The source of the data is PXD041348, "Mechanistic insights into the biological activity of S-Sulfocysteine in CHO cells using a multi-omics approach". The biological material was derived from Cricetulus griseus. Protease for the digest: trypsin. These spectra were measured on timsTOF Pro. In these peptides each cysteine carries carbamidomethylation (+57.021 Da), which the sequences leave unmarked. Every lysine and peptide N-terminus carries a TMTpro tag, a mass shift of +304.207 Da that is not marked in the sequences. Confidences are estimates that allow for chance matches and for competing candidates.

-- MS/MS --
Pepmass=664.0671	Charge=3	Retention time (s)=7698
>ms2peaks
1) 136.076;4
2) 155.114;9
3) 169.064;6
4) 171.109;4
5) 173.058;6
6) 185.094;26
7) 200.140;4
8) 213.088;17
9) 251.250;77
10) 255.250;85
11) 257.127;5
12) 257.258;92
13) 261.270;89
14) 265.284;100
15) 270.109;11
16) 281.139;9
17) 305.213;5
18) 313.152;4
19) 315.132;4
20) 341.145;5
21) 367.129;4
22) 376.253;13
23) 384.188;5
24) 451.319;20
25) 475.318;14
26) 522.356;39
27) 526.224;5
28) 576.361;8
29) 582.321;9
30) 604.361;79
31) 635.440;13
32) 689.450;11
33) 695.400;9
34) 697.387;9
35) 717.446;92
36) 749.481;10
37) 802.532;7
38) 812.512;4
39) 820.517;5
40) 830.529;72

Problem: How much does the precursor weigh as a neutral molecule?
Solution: Result 1989.179 Da; calc: (m/z − 1.00728) × 3.

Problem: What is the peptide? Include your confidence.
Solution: AVELLPDGAANLAK (prob. 99%)

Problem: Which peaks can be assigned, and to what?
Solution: 270.109 [internal PDG] | 305.213 [whole tag] | 315.132 [internal DGAA] | 341.145 [internal PDGA] | 376.253 [b1] | 451.319 [y1] | 475.318 [b2] | 522.356 [y2] | 526.224 [internal PDGAAN] | 576.361 [a3] | 604.361 [b3] | 635.440 [y3] | 689.450 [a4] | 717.446 [b4] | 749.481 [y4] | 802.532 [a5] | 812.512 [b5-H2O] | 820.517 [y5] | 830.529 [b5]

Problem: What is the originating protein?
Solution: Coiled-coil domain-containing protein 22 (Ccdc22, A0A061HUX4), residues 389 to 402 (shared; other genes: 3).

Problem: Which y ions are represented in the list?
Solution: y1, y2, y3, y4 and y5.

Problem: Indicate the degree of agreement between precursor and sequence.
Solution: With a calculated m/z of 664.0658, the error comes to +2.0 ppm.

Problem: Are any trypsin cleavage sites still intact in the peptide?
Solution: No missed cleavages.